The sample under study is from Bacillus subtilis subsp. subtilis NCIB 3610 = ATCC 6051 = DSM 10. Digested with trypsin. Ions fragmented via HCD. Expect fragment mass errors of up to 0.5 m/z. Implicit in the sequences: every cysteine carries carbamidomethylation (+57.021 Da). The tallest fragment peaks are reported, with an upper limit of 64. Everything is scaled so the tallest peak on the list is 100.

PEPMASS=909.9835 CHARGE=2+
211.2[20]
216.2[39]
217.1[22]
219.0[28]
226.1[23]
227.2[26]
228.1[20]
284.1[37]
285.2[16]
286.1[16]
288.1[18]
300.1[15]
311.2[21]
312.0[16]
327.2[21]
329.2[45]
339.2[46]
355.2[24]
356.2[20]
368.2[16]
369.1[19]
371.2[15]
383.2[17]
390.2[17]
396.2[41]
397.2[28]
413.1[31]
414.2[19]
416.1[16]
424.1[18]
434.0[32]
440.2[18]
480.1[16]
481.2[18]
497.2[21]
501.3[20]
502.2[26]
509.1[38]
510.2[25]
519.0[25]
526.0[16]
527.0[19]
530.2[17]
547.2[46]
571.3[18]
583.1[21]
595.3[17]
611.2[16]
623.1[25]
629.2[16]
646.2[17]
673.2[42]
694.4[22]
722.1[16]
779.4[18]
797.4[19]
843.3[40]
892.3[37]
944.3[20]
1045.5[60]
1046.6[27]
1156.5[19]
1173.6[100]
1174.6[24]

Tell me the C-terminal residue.
The residue is arginine (R).

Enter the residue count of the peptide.
It contains 16 residues.

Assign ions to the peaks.
y5 (673.2); y7 (843.3); y9 (1045.5); y10 (1173.6); b2 (219.0); b4 (434.0); b5 (547.2); b6 (646.2); y4-17 (509.1); y10-17 (1156.5); b4-18 (416.1); b5-17 (530.2); y9 iso1 (1046.6); y10 iso1 (1174.6)

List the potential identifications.
AFTNIVQTTGIFGFFR
Estimated confidence: firm